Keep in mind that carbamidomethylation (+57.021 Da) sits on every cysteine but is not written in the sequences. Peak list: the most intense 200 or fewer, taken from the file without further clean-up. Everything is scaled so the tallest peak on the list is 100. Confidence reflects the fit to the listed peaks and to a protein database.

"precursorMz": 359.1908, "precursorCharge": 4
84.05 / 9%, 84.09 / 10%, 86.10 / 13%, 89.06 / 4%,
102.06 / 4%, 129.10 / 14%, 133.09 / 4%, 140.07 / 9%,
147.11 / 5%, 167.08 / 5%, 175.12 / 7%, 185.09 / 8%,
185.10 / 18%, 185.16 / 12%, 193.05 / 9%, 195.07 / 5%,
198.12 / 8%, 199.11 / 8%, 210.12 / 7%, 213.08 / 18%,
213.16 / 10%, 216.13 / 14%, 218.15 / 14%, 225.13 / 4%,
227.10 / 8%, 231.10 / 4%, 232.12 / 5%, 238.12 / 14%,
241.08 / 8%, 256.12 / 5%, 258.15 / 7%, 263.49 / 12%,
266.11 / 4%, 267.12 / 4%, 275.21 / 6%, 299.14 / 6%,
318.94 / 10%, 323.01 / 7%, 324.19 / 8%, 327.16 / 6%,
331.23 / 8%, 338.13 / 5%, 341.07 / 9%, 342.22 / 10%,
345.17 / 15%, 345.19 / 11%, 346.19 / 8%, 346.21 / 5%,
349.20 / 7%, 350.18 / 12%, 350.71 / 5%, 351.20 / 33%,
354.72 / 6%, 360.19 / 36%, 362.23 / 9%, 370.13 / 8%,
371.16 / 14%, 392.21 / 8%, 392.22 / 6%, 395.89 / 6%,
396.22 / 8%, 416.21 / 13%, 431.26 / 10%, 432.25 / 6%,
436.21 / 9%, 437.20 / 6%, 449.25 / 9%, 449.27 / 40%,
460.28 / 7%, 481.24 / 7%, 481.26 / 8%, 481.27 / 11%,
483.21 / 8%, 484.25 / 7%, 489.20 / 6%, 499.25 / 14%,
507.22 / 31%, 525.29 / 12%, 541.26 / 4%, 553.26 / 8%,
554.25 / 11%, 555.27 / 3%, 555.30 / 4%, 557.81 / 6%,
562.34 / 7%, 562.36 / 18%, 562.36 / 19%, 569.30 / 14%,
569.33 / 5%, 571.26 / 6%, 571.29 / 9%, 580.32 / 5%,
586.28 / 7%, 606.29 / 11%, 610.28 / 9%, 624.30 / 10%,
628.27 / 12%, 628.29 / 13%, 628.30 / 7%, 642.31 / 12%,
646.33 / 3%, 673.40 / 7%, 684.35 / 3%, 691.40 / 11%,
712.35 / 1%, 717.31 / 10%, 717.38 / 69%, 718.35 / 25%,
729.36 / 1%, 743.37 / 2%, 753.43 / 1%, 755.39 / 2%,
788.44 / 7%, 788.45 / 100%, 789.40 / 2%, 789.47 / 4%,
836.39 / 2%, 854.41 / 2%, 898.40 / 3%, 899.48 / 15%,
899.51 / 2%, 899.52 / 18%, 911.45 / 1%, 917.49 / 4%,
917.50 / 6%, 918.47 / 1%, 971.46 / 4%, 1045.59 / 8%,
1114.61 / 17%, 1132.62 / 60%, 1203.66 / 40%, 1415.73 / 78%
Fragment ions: 86.10 immonium L/I | 129.10 y1-H2O | 213.08 b2-H2O | 216.13 y4-H2O^2 | 231.10 b2 | 263.49 y7^3 | 275.21 y2 | 346.21 y6^2 | 349.20 y9^3 | 371.16 b4-H2O | 431.26 y4-H2O | 432.25 y4-NH3 | 449.27 y4 | 484.25 b9-H2O^2 | 499.25 b5-H2O | 557.81 y10-H2O^2 | 562.36 y5 | 571.26 b11-H2O^2 | 628.30 b6-H2O | 691.40 y6 | 717.38 p^2 | 743.37 b7 | 788.45 y7 | 899.48 y8-H2O | 917.50 y8 | 1045.59 y9 | 1114.61 y10-H2O | 1132.62 y10 | 1203.66 y11
Call: ETASKEPEISSKK [99%]
PTMs: none
Monoisotopic mass: 1432.7409 Da
Precursor mass error: -4.8 ppm
Matched intensity: 37%
Cleavages seen: 9 of 12
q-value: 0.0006
Neutral mass: 1432.734 Da

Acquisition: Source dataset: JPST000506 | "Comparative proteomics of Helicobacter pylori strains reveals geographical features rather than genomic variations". Conditions of this sample: organism: Helicobacter pylori. Enzyme used for proteolysis: trypsin.